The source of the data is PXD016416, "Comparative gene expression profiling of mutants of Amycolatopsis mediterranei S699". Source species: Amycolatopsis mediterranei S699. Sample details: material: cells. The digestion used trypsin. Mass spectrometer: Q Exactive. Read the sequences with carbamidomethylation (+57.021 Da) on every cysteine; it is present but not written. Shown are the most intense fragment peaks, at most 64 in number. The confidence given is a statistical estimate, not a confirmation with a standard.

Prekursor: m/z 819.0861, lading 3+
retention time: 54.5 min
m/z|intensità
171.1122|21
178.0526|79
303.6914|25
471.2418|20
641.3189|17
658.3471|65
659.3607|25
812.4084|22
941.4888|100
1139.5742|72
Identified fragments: 171.1122 = b2 | 471.2418 = y8^2+ | 641.3189 = y6-NH3 | 658.3471 = y6 | 812.4084 = b9 | 1139.5742 = y10
Potential peptides: {"LGGALDGVEIVEYPTPWPVEGTR": "low"}